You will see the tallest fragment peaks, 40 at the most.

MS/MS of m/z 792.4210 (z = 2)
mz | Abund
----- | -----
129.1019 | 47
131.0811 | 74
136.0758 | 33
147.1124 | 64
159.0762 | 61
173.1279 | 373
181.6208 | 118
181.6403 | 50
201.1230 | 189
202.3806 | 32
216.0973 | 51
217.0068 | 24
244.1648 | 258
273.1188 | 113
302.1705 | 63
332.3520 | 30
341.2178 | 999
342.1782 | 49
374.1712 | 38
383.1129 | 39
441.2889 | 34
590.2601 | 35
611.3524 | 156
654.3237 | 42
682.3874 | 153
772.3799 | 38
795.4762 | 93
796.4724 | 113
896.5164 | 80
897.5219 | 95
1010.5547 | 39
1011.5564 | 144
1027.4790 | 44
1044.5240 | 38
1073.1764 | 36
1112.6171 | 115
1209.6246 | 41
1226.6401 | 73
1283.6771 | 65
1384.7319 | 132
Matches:
* SITGNTNTLAGNVPPK: 99%
Mods: none | Elemental formula: C67H114N20O24 | Calculated mass: 1582.8315 Da | Mass error: -2.5 ppm | Explained intensity: 67% | Bond coverage: 10 of 15 | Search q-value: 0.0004 | Neutral mass: 1582.827 Da
Marked peaks: y3 = 341.2178 | a2 = 173.1279 | y2 = 244.1648 | b2 = 201.1230 | y6 = 611.3524 | y7 = 682.3874 | internal TGN = 273.1188 | y8 = 795.4762 | y9 = 896.5164 | internal TG-CO = 131.0811 | y1 = 147.1124 | b3 = 302.1705 | internal TG = 159.0762 | internal NT = 216.0973 | internal AGNV = 342.1782 | y1-H2O = 129.1019 | y10 = 1010.5547

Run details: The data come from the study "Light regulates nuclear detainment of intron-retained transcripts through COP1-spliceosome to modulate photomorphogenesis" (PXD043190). The sample was taken from Arabidopsis thaliana. Proteins were cut into peptides with trypsin. These are HCD spectra acquired on Orbitrap Fusion.